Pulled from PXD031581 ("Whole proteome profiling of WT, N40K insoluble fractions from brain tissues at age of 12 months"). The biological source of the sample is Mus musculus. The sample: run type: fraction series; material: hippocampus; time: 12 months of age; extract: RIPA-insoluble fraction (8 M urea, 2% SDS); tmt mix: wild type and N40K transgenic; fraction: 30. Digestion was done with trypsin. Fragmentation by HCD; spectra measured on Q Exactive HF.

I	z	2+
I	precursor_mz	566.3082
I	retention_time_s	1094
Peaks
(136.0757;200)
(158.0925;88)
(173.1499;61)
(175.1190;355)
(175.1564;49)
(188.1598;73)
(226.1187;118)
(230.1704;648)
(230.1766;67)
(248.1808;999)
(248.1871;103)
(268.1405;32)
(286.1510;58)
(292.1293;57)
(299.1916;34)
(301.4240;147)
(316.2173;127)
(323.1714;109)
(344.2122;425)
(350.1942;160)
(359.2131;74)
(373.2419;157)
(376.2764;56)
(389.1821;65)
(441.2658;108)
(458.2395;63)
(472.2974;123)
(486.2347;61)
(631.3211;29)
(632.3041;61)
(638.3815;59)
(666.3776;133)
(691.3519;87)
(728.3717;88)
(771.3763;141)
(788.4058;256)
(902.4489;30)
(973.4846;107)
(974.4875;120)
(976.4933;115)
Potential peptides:
#1 (tmt)-NPPQYQR (0.98)
Mods: a TMT 6/10/11-plex tag on the N-terminus
Molecular formula: C47[13C]4H79N14[15N]O14
Calculated mass: 1130.6035 Da
Mass error: -1.5 ppm
Cleavages seen: 4 of 6
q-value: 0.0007
Protein's organism: Mus musculus
Order not fixed by the main ion series: P3-Q4, Y5-Q6
Identified fragments:
Imm-Y	136.0757
y1-17	158.0925
y1	175.1190
tag ion	230.1704
y2-17	286.1510
a1	316.2173
PPQ internal	323.1714
b1	344.2122
PQY internal	389.1821
b2	441.2658
PPQY internal	486.2347
a4	638.3815
b4	666.3776
y5	691.3519
y6-17	771.3763
y6	788.4058